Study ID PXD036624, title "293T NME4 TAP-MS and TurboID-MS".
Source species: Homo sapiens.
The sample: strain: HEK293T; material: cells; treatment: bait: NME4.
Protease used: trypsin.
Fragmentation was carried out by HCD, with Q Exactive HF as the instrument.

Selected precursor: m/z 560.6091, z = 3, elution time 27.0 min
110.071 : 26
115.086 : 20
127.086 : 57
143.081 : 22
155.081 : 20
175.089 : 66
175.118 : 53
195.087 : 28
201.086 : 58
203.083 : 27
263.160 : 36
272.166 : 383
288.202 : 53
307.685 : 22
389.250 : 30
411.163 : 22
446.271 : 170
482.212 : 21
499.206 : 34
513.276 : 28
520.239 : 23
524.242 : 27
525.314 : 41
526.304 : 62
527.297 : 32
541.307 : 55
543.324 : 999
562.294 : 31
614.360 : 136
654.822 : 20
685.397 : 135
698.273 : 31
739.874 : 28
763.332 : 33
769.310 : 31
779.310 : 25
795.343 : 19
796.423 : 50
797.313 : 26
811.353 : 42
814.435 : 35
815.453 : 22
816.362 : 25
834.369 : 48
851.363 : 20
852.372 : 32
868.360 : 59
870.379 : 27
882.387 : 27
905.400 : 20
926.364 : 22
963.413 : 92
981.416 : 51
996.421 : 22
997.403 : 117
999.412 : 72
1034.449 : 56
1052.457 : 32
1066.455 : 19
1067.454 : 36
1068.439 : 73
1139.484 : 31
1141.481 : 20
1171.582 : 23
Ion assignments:
y1 175.118
y2 288.202
y3 389.250
y4 446.271
y5 543.324
y5++ 272.166
y6 614.360
y6++ 307.685
y7 685.397
y8 814.435
b2 203.083
b8 795.343
b11 1066.455
y5-H2O 525.314
y5-H2O++ 263.160
y8-H2O 796.423
a2 175.089
int(AA-CO) 115.086
int(PG-CO) 127.086
int(AA) 143.081
int(PG) 155.081
int(GH) 195.087
int(AE) 201.086
imm(H) 110.071
Peptide candidates:
1. AMIGHT(-h2o)DSAEAAPGTIR (very low, 30%)
2. AMIGHTD(-h2o)SAEAAPGTIR (very low, 30%)
3. AMIGHTDS(-h2o)AEAAPGTIR (very low, 25%)
The doubt is over which residue is modified.
Species: Homo sapiens